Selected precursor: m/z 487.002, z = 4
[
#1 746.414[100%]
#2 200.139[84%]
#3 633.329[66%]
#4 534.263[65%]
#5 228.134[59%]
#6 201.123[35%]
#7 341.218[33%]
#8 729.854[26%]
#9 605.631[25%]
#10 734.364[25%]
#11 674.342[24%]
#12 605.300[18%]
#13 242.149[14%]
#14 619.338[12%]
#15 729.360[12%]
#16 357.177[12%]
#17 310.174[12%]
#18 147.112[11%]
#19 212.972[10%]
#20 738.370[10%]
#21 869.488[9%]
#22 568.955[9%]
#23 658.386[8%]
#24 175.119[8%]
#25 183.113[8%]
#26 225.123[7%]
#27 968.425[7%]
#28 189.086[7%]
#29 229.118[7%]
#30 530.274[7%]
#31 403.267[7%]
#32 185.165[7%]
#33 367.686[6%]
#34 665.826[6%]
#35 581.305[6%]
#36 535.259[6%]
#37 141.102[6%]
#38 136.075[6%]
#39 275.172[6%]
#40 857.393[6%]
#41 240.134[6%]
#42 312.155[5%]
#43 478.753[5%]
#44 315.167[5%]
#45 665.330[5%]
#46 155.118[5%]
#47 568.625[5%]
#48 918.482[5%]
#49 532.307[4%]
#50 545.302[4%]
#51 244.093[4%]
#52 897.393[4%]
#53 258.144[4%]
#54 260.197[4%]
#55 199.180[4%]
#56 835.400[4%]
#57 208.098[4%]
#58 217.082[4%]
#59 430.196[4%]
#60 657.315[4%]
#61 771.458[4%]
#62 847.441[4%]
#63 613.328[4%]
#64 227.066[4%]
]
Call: LQDIQGEKDALDSEKQK (confidence 99%)
Molecular formula: C81H137N23O32 | Monoisotopic mass: 1943.9800 Da | Intensity explained: 28% | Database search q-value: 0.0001 | Protein: Diaphanous related formin 1 (DIAPH1, A0ABI0NVG4) | Position in protein: 512-528 | Organism: Bos taurus | Precursor neutral mass: 1943.979 Da | Residues the ladder does not order: L1-Q2, G6-E7, K8-D9
Identified fragments:
| m/z | ion |
|---|---|
| 147.112 | y1 |
| 225.123 | b2-NH3 |
| 242.149 | b2 |
| 258.144 | y2-NH3 |
| 275.172 | y2 |
| 310.174 | y5 2+ |
| 315.167 | int. GEK |
| 357.177 | b3 |
| 367.686 | y6 2+ |
| 403.267 | y3 |
| 430.196 | int. GEKD |
| 530.274 | y14 3+ |
| 532.307 | y4 |
| 568.625 | y15 3+ |
| 568.955 | y15 3+ M+1 |
| 581.305 | y10 2+ |
| 619.338 | y5 |
| 665.330 | y12-H2O 2+ |
| 665.826 | y12-NH3 2+ |
| 674.342 | y12 2+ |
| 729.360 | y13-H2O 2+ |
| 729.854 | y13-NH3 2+ |
| 734.364 | y6 |
| 738.370 | y13 2+ |
| 847.441 | y7 |
| 918.482 | y8 |

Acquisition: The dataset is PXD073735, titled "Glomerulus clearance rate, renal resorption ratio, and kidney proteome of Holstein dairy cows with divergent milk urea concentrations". The specimen is from Bos taurus. The sample: strain: German Holstein; material: kidney cortex and medulla; medium: total mixed ration, 15% crude protein. Proteolysis was carried out with trypsin. Instrument of acquisition: Q Exactive HF.